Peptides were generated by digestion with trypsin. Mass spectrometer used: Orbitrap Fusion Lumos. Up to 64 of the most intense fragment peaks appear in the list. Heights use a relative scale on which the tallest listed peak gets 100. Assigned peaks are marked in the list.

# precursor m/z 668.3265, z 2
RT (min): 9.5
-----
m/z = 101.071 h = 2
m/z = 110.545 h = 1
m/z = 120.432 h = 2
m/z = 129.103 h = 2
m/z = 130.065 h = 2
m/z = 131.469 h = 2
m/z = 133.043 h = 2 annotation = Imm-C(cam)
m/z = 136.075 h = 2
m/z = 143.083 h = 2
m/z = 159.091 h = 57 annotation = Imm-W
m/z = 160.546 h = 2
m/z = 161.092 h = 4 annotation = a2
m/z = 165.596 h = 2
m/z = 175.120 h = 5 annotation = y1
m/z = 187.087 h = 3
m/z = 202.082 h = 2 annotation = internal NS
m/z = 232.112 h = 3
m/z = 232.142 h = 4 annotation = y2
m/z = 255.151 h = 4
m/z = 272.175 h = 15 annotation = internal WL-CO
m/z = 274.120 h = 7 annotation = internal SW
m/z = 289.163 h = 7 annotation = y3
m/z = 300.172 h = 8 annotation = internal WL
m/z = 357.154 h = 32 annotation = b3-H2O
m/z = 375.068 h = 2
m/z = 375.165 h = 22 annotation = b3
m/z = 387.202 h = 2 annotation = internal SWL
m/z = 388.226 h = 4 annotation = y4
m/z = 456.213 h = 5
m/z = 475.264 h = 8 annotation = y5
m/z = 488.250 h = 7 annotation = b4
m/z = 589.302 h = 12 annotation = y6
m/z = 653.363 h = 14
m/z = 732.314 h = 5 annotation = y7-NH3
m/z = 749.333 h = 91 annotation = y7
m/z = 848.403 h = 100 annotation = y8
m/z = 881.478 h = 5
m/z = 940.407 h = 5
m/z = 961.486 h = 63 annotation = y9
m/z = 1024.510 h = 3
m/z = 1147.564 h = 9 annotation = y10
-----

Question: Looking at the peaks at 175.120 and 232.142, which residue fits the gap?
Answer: The difference is 57.022, which corresponds to glycine (G), residue mass 57.021.

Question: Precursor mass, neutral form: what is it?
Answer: Subtract 1.00728 from the m/z and multiply the result by 2: 1334.638 Da.

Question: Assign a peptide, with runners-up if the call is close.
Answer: TSWLVC(+57.02)NSVGGR - secure

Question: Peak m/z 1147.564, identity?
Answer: m/z 1147.564 is identified as y10, representing the last 10 residues (WLVCNSVGGR), charge 1+.

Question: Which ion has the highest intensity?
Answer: Ion: y8. m/z: 848.403. Corresponds to the last 8 residues (VCNSVGGR), charge 1+.

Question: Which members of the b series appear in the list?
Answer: b3 and b4.